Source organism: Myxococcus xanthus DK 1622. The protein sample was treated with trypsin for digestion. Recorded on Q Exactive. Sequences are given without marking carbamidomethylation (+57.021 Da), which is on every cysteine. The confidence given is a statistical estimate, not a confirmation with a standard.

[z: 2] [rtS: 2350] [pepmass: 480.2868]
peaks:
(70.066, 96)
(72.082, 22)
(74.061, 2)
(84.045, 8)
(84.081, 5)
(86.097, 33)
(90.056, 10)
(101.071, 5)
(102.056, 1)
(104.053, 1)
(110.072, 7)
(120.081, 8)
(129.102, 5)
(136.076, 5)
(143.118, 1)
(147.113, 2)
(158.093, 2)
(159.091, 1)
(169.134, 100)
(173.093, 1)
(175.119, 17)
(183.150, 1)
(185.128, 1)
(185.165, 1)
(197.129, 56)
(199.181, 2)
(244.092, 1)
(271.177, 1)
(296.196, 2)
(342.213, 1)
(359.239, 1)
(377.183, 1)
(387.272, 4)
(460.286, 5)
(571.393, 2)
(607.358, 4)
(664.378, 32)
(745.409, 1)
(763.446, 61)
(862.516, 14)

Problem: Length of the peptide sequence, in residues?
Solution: The peptide has 9 residues.

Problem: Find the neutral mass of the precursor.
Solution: By the relation M = (m/z − 1.00728) × 2, M is 958.559 Da.

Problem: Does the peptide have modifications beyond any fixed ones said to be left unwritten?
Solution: No, none.

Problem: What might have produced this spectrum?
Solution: PVVGFTALR
Match confidence: near certain
Runners-up: none in contention

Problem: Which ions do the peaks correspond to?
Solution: [(70.066, "imm(P)"), (72.082, "imm(V)"), (74.061, "imm(T)"), (86.097, "imm(L/I)"), (120.081, "imm(F)"), (158.093, "y1-NH3"), (169.134, "a2"), (173.093, "int TA"), (175.119, "y1"), (185.128, "int AL"), (197.129, "b2"), (271.177, "y2-NH3"), (296.196, "b3"), (342.213, "y3-NH3"), (359.239, "y3"), (377.183, "int GFTA"), (460.286, "y4"), (607.358, "y5"), (664.378, "y6"), (763.446, "y7"), (862.516, "y8")]

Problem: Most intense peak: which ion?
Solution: The peak at m/z 169.134 is the ion a2, which here means the first 2 residues (PV), charge 1+, minus CO.

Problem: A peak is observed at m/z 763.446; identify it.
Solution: m/z 763.446 is identified as y7, representing the last 7 residues (VGFTALR), charge 1+.